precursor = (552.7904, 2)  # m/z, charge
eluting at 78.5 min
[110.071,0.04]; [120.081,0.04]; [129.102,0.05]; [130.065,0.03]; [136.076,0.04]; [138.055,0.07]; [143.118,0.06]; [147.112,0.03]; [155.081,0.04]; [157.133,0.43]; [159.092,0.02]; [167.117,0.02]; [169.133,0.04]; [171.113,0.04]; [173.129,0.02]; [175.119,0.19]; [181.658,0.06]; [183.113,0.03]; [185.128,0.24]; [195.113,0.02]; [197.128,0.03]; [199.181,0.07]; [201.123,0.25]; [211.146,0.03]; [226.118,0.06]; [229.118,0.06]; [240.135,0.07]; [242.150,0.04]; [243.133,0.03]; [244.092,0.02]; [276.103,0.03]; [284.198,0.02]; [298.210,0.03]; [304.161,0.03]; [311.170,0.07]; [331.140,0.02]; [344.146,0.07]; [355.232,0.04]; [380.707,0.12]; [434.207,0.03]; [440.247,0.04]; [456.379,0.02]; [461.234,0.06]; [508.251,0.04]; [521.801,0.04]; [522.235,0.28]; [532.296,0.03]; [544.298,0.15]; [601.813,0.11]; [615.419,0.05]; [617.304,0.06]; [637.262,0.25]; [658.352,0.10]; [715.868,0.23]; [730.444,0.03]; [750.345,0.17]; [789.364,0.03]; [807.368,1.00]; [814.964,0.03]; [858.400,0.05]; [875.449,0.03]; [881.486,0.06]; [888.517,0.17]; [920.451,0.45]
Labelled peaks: internal IG-CO = 143.118; a2 = 157.133; b2-H2O = 167.117; internal IG = 171.113; y1 = 175.119; b2 = 185.128; internal LD-CO = 201.123; internal LD = 229.118; internal LIG = 284.198; b3 = 298.210; y2 = 304.161; b4 = 355.232; y4 = 522.235; y5 = 637.262; y6 = 750.345; y7-H2O = 789.364; y7 = 807.368; y8 = 920.451
Matches:
1. ALIGLDSMER 99%
Modified residues: none; Matched intensity: 59%; Cleavages seen: 7 of 9; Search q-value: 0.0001; From protein: N-acetyltransferase Eis (eis, P9WFK7); Position in protein: 255-264; Organism: Mycobacterium tuberculosis; Residues the ladder does not order: A1-L2, S7-M8

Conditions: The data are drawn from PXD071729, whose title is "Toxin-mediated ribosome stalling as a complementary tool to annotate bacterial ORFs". The biological material was derived from Mycobacterium tuberculosis H37Rv. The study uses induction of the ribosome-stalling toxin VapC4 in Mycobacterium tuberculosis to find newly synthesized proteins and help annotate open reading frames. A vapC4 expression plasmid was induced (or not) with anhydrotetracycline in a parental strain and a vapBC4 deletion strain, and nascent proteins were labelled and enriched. Protein cleavage by trypsin. The instrument in this experiment was Orbitrap Eclipse.